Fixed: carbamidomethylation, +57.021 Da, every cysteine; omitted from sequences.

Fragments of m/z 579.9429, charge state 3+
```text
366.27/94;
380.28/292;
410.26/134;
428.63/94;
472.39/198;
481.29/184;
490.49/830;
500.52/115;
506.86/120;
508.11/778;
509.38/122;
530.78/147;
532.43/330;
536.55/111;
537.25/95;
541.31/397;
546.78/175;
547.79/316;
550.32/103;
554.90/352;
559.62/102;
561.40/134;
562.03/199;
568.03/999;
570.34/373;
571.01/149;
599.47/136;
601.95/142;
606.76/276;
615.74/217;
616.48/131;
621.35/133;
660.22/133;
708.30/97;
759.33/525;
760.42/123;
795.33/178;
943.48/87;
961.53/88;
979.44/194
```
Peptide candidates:
1. VKEELCPSSSLPS[+79.9663]PK	95%
Modifications: phosphorylation on S13
Precursor error: +0.7 ppm
Matched intensity: 52%
Bond coverage: 7 of 14
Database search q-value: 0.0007
Peak labels: 508.11 (y4), 621.35 (y5 +L), 708.30 (y6 +S), 795.33 (y7 +S), 979.44 (y9 +PS), 490.49 (y9^2), 570.34 (y10^2 +C), 759.33 (b6), 380.28 (b6^2), 428.63 (b7^2 +P), 943.48 (b8 +S), 472.39 (b8^2), 615.74 (b11^2 +SSL), 410.26 (y4-H3PO4), 561.40 (y10-H2O^2), 506.86 (b9-H2O^2), 550.32 (b10-H2O^2), 606.76 (b11-H2O^2), 760.42 (b6 13C)

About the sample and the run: Sample: Arabidopsis thaliana. The sample: material: guard cell protoplasts; extract: phosphopeptides (HAMMOC enrichment). Proteins were proteolysed with trypsin. Instrument used: LTQ Orbitrap. MS2 resolution: low (0.5 m/z tolerance).